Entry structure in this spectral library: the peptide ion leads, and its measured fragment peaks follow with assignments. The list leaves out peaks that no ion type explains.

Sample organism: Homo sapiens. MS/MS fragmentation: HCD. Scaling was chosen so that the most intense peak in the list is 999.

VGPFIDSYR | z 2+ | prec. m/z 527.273
120.081 178 immonium F
127.087 186 GP-CO internal
129.103 44 a2
136.076 49 immonium Y
155.082 195 GP internal
157.098 61 b2
158.093 26 y1-NH3
175.119 166 y1
217.134 799 PF-CO internal
233.165 92 FI-CO internal
245.129 434 PF internal
254.151 24 b3
261.159 27 FI internal
302.151 182 GPF internal
321.157 30 y2-NH3
338.182 49 y2
358.214 34 PFI internal
373.225 51 a4
376.186 11 FID internal
401.220 26 b4
408.192 12 y3-NH3
415.238 22 GPFI internal
425.216 637 y3
449.227 33 y7²⁺
473.243 33 PFID internal
522.231 21 y4-H2O
523.219 37 y4-NH3
540.243 741 y4
636.301 19 y5-NH3
653.327 999 y5
783.377 21 y6-NH3
800.396 657 y6
897.448 88 y7
954.472 98 y8
Assignment confidence: very strong

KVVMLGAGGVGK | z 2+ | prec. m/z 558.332
129.102 898 y1-H2O
130.086 38 y1-NH3
147.113 41 y1
186.122 47 y2-H2O
204.133 235 y2
210.159 31 b2-H2O
211.144 39 b2-NH3
228.170 139 b2
309.228 53 b3-H2O
327.237 112 b3
360.221 32 y4
417.243 139 y5
458.278 39 b4
488.281 50 y6
545.303 374 y7
549.330 34 precursor-H2O²⁺
549.821 112 precursor-NH3²⁺
571.356 42 b5
658.388 365 y8
789.423 415 y9
813.463 53 b9
888.490 999 y10
912.530 99 b10
987.558 315 y11
Assignment confidence: very strong

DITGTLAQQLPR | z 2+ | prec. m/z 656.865
112.087 14 immonium R-NH3
159.076 27 TG internal
175.119 195 y1
187.143 30 IT-CO internal
197.128 24 IT-H2O internal
201.123 847 a2
215.138 23 IT internal
229.118 289 b2
242.112 106 TGT-H2O internal
255.144 35 y2-NH3
260.123 44 TGT internal
272.171 632 y2
312.153 33 b3-H2O
330.163 120 b3
369.178 106 b4-H2O
385.255 175 y3
413.248 35 y7²⁺
454.770 32 y8-H2O²⁺
460.237 34 a5
470.222 148 b5-H2O
488.235 59 b5
513.309 167 y4
533.802 137 y10-H2O²⁺
583.310 57 b6-H2O
624.351 51 y5-NH3
641.372 505 y5
695.390 52 y6-NH3
712.408 999 y6
825.491 612 y7
926.541 244 y8
965.543 47 y9-H2O
983.563 520 y9
1084.608 526 y10
Assignment confidence: very strong